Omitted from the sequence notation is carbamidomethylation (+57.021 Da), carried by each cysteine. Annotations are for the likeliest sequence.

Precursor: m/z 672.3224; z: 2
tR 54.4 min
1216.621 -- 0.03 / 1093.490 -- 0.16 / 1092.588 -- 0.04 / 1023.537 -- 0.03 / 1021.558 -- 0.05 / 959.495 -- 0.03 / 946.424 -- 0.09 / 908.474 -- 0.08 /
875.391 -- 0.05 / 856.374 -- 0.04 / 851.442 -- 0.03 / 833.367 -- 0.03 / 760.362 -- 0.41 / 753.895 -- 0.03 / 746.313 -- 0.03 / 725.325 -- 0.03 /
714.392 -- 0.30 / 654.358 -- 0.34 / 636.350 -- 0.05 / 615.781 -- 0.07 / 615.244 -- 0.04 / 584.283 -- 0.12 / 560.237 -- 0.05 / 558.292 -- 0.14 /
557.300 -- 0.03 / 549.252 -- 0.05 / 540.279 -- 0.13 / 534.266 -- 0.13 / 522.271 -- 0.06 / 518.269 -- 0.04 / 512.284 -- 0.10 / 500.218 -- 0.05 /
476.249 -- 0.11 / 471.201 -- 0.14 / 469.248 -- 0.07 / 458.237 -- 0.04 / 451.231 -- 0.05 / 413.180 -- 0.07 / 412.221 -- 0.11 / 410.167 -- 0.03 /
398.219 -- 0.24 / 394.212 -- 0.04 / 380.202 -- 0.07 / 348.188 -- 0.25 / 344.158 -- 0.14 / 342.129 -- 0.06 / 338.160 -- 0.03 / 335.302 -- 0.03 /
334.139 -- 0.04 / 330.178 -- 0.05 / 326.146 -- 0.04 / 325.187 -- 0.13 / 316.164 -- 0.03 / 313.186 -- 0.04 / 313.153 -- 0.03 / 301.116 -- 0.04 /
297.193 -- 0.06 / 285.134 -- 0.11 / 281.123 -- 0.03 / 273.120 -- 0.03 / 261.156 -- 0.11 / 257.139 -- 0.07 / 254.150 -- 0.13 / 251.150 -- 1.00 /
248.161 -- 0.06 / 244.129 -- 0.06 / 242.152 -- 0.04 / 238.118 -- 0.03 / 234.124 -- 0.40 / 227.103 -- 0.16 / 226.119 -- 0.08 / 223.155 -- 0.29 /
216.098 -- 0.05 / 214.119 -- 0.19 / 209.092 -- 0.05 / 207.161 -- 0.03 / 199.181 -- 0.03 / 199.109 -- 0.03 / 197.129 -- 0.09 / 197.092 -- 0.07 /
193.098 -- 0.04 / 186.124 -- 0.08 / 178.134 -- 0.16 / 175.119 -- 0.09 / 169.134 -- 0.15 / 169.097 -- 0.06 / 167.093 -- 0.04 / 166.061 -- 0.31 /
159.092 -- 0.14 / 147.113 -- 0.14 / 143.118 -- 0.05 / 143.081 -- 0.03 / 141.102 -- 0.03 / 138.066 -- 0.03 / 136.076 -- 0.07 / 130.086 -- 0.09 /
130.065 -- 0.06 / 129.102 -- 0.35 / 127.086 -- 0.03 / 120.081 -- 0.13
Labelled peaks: {"immonium F": 120.081, "y1-18": 129.102, "y1-17": 130.086, "y1": 147.113, "immonium W": 159.092, "a2": 223.155, "y2-17": 244.129, "b2": 251.150, "y2": 261.156, "y3-18": 330.178, "FAD internal": 334.139, "DPE internal": 342.129, "y3": 348.188, "b3": 398.219, "PEW internal": 413.180, "HFAD internal": 471.201, "y4": 534.266, "b5": 584.283, "y10^2": 615.781, "y6": 760.362, "y7": 875.391, "y8": 946.424, "y9": 1093.490}
Hits: {"LHFADPEWSNK": "very high"}
Molecular formula: C62H86N16O18
Share of listed intensity explained: 42%
Bond coverage: 9 of 10
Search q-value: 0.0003

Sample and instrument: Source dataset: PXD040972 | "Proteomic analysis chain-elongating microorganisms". Cell pellets lysed by bead beating in TEAB/NaDOC/B-PER, TCA precipitation, reduction, alkylation, trypsin digestion, HLB SPE; nanoLC C18 (EASY-nLC 1200) with Q Exactive Plus Orbitrap, DDA top 10, label-free quantification. Protease: trypsin. Peptide fragmentation: HCD.